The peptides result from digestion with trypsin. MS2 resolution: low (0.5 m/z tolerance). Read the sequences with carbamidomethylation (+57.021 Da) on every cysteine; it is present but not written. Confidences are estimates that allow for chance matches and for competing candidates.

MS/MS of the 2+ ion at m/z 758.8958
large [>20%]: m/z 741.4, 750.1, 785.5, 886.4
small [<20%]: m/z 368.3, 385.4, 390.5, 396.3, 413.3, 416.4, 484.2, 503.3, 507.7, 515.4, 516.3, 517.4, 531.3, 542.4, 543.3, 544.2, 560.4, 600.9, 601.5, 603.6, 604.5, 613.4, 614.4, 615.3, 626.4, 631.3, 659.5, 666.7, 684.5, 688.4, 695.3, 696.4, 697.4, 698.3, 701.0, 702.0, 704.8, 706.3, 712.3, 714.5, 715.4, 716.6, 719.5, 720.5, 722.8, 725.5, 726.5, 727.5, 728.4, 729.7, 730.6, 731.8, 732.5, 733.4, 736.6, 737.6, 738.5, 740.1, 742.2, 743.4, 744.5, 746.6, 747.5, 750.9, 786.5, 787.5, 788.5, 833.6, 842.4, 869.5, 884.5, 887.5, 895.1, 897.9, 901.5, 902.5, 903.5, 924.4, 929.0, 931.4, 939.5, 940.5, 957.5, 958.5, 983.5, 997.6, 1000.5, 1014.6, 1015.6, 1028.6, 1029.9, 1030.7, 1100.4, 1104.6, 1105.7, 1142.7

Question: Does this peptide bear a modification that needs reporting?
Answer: The answer is no.

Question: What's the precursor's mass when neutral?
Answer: It comes to 1515.777 Da, via (m/z − 1.00728) × 2.

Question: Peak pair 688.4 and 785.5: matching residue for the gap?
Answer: A difference of 97.1 is observed; it matches proline (P), residue mass 97.1.

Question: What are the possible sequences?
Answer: QGGGLFATPGQLNTR
Estimated confidence: 99%
Other possibilities: none in contention

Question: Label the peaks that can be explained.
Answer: 396.3 [b5-NH3] | 413.3 [b5] | 503.3 [y4] | 543.3 [b6-NH3] | 544.2 [b6-NH3 M+1] | 560.4 [b6] | 688.4 [y6] | 714.5 [b8-H2O] | 715.4 [b8-NH3] | 716.6 [b8-NH3 M+1] | 732.5 [b8] | 733.4 [b8 M+1] | 750.1 [prec-H2O²⁺] | 785.5 [y7] | 786.5 [y7 M+1] | 886.4 [b10 or y8] | 957.5 [y9] | 958.5 [y9 M+1] | 1014.6 [b11] | 1015.6 [b11 M+1] | 1104.6 [y10] | 1105.7 [y10 M+1]

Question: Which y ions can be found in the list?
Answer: y4, y6, y7, y9 and y10.

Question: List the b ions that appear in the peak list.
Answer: b5, b6, b8 and b11.

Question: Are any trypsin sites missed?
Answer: There are none.

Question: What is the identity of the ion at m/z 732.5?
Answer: The annotation at m/z 732.5 is b8, which stands for the first 8 residues (QGGGLFAT), charge 1+.